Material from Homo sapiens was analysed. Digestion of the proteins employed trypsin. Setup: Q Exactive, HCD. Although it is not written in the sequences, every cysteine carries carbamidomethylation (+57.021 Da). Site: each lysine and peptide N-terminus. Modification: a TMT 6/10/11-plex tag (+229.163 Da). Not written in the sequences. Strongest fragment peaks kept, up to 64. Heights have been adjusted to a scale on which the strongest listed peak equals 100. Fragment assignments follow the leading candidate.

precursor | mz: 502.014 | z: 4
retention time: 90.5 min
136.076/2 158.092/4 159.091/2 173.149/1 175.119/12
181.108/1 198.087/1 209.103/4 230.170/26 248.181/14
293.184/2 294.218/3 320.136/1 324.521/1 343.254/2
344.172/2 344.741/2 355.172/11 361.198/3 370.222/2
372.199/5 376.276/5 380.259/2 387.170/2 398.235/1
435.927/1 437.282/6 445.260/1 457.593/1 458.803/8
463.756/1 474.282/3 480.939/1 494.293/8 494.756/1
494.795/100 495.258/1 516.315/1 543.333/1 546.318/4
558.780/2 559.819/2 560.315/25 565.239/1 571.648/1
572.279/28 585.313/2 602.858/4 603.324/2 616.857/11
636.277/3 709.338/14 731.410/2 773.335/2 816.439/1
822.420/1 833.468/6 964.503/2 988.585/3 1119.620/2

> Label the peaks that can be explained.
y1 +R 175.12, y4 +ENM(+15.99) 565.24, y5 +A 636.28, y6 +H 773.34, y6(2+) 387.17, b1(2+) +K 294.22, b2(2+) +T 344.74, b3(2+) +A 380.26, b4(2+) +N 437.28, b5 +D 988.59, b5(2+) 494.80, b6 +M 1119.62, b6(2+) 560.32, b7(2+) +I 616.86, b9(3+) +HA 480.94, y1-NH3 158.09, y3-CH4SO 372.20, y5-CH4SO 572.28, y6-CH4SO 709.34, y6-CH4SO(2+) 355.17, y7-CH4SO 822.42, int(HA-CO) 181.11, int(HA) 209.10, whole tag 230.17

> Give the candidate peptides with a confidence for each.
KTANDMIHAENM(+15.99)R 0.99